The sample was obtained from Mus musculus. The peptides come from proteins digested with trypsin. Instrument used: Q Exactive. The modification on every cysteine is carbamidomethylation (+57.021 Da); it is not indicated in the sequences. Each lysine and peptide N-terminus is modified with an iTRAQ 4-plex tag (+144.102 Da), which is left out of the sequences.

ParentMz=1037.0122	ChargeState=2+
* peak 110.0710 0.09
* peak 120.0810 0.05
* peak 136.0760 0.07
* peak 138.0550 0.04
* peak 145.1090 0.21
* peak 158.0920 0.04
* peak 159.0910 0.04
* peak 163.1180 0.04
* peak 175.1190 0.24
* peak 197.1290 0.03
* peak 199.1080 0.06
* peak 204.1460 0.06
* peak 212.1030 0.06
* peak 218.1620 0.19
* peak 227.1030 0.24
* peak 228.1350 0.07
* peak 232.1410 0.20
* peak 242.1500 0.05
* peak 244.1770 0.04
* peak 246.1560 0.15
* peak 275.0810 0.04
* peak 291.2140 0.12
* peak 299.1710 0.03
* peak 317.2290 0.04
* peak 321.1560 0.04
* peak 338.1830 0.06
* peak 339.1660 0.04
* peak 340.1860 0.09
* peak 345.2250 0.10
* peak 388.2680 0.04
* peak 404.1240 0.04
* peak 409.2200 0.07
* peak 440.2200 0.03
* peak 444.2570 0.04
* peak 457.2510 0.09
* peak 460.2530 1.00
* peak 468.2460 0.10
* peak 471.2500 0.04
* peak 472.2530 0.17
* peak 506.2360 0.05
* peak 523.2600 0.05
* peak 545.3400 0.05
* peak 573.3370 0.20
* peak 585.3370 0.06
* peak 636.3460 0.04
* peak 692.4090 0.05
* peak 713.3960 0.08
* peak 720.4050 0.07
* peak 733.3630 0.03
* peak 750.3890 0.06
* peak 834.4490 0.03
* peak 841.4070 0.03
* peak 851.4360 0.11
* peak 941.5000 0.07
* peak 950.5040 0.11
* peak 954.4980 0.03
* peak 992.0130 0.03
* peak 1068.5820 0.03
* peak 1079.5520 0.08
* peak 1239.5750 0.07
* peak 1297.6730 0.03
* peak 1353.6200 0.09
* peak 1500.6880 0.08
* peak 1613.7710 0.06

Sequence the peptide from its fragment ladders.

Precursor m/z 1037.0122 at 2+ works out to 2072.010 Da neutral mass.

Take water plus a proton (19.018) as the start and read the y series from the C-terminus:
y1 175.1190: +156.1012 = R
y2 338.1830: +163.0640 = Y
y3 409.2200: +71.0370 = A
y4 523.2600: +114.0400 = N
y5 636.3460: +113.0860 = L/I
y6 750.3890: +114.0430 = N
y7 851.4360: +101.0470 = T
y8 950.5040: +99.0680 = V
y9 1079.5520: +129.0480 = E
y10 1239.5750: +160.0230 = C(+57.02)
y11 1353.6200: +114.0450 = N
y12 1500.6880: +147.0680 = F
y13 1613.7710: +113.0830 = L/I
Gap between the last y ion and the whole peptide (MH+): 459.25 = a gap, left open

b series | from N-terminus | start H+ (1.007):
b1 232.1410: +231.1337 = S with the terminal +144.10
b2 345.2250: +113.0840 = L/I
b3 460.2530: +115.0280 = D
b4 573.3370: +113.0840 = L/I
b5 720.4050: +147.0680 = F
b6 834.4490: +114.0440 = N

The peptide that matches is SLDLFNCEVTNLNAYR, with a calculated mass of 2072.012 Da. Telling L from I takes more than these masses.

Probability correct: 0.99
Peak annotations: [(120.0810, "Imm-F"), (136.0760, "Imm-Y"), (145.1090, "whole tag"), (158.0920, "y1-NH3"), (175.1190, "y1"), (204.1460, "a1"), (228.1350, "int(NL)"), (232.1410, "b1"), (275.0810, "int(NC)"), (299.1710, "int(LNA)"), (317.2290, "a2"), (321.1560, "y2-NH3"), (338.1830, "y2"), (345.2250, "b2"), (404.1240, "int(NCE)"), (409.2200, "y3"), (460.2530, "b3"), (506.2360, "y4-NH3"), (523.2600, "y4"), (545.3400, "a4"), (573.3370, "b4"), (636.3460, "y5"), (692.4090, "a5"), (720.4050, "b5"), (733.3630, "y6-NH3"), (750.3890, "y6"), (834.4490, "b6"), (851.4360, "y7"), (950.5040, "y8"), (1079.5520, "y9"), (1239.5750, "y10"), (1353.6200, "y11"), (1500.6880, "y12"), (1613.7710, "y13")]